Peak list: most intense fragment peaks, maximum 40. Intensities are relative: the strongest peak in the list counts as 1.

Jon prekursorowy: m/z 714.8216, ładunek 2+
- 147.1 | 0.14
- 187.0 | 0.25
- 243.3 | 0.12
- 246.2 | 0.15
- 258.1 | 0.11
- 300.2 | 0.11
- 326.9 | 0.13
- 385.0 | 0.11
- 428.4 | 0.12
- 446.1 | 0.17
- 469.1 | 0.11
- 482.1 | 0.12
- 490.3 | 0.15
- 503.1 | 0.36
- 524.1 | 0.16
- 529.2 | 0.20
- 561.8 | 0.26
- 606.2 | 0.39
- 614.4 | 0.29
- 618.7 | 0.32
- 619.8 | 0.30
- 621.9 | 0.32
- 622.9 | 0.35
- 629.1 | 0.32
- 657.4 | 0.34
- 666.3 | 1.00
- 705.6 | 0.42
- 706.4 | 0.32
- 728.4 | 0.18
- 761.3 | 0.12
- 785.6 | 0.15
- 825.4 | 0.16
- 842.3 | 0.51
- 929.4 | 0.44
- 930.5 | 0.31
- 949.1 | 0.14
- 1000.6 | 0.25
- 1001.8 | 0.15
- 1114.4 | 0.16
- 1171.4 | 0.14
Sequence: GEAGGGASGGPQGPSDK (prob. 0.99)
Modified residues: none
Elemental formula: C56H89N19O25
Calculated mass: 1427.6277 Da
Intensity explained: 41%
Bond coverage: 11 of 16
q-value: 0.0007
Taxon: Homo sapiens
Order not fixed by the main ion series: G1-E2, P11-Q12, P14-D16
What each peak is:
842.3: y9
929.4: y10
705.6: prec-H2O 2+
503.1: y5
621.9: y15 2+
930.5: y10 iso1
187.0: b2
1000.6: y11
529.2: y12 2+
728.4: y7
446.1: y4
1114.4: y13
1171.4: y14
147.1: y1
482.1: b7-H2O
258.1: b3

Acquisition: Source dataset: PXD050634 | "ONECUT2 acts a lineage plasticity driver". The analysed material came from Homo sapiens. Recorded for this sample: treatment: Myc-Trap pull-down (bait ONECUT2-myc); extract: Myc-Trap immunoprecipitate, in-gel tryptic digest. Peptides were produced with trypsin as the protease. These spectra were measured on Orbitrap Fusion Lumos. The fragment scans are low resolution (about ±0.5 m/z).